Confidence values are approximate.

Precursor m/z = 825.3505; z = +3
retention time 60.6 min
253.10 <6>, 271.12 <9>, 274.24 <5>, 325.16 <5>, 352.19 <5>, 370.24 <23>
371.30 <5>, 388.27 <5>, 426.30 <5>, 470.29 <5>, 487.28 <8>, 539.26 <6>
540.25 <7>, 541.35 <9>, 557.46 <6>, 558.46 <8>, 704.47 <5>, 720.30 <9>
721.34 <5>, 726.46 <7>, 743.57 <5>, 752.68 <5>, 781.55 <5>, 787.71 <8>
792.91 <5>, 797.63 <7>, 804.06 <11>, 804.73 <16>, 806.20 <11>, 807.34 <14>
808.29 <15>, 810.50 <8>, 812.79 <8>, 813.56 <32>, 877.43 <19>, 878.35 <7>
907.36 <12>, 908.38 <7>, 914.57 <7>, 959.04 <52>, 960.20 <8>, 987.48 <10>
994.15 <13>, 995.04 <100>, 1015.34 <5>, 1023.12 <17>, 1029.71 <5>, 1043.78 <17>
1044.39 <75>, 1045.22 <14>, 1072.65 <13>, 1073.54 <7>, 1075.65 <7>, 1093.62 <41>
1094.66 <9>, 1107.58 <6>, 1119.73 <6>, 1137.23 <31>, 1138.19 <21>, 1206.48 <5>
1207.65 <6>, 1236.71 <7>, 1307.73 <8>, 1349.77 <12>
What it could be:
- [+57.0215]-GSSVVAYEGQSWHDYC[+57.0215]FHC[+57.0215]K, probability 55%
Neutral mass: 2473.030 Da
Peak assignments: 1044.39 [y16++], 959.04 [y14++], 1093.62 [y17++], 1137.23 [y18++], 370.24 [b4-H2O+], 877.43 [y13++], 994.15 [y15++], 907.36 [b9+], 804.06 [y12-H2O++], 271.12 [b3-H2O+], 720.30 [y10++], 558.46 [b6+], 812.79 [y12++], 487.28 [b5+], 540.25 [b6-H2O+], 908.38 [b9+ isotope], 371.30 [b4-H2O+ isotope], 388.27 [b4+]

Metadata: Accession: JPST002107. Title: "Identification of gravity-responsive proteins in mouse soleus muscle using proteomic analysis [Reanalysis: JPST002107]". Species sampled: Mus musculus. Sample conditions: strain: C57BL/6J; material: soleus muscle; treatment: spaceflight. Digestion enzyme: trypsin. The mass spectrometer was LTQ Orbitrap Elite. The fragment scans are low resolution (about ±0.5 m/z).